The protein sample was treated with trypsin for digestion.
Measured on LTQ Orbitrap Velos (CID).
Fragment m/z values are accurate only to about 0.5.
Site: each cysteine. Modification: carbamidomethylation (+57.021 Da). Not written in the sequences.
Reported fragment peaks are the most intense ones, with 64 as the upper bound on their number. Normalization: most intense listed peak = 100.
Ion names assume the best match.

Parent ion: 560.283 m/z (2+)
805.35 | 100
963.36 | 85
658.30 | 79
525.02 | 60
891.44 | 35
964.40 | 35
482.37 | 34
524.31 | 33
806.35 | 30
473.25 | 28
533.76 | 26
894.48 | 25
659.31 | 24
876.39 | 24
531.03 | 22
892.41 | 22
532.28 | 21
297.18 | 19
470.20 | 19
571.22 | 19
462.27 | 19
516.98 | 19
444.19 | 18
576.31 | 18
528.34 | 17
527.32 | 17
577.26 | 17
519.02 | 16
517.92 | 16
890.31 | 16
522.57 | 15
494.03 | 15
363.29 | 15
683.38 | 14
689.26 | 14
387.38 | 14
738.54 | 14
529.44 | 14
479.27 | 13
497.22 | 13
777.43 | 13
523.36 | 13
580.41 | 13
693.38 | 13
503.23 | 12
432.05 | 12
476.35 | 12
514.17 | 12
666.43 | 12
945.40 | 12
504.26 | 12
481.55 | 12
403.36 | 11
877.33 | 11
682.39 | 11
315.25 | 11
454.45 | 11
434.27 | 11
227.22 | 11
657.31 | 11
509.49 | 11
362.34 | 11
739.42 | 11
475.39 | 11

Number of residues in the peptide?
The peptide is 10 residues long.

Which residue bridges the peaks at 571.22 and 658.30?
Taking the difference yields 87.08, in agreement with serine (S), residue mass 87.03.

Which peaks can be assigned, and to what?
470.20 (y3) | 571.22 (y4) | 658.30 (y5) | 805.35 (y6) | 403.36 (y6++) | 876.39 (y7) | 963.36 (y8) | 482.37 (y8++) | 315.25 (b4) | 462.27 (b5) | 945.40 (y8-H2O) | 297.18 (b4-H2O) | 444.19 (b5-H2O) | 659.31 (y5 iso1) | 806.35 (y6 iso1) | 877.33 (y7 iso1) | 964.40 (y8 iso1)

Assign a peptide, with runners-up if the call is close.
GVSAFSTWEK(+8)
Est. probability: 99%

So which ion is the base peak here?
Ion: y6. m/z: 805.35. Corresponds to the last 6 residues (FSTWEK), charge 1+.

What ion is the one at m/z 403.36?
That's y6++ at m/z 403.36, in other words the last 6 residues (FSTWEK), charge 2+.

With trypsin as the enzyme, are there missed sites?
No, none.

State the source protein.
Transcription elongation regulator 1 (TCERG1, O14776), residues 674 to 683; it is shared, with other genes numbering 1.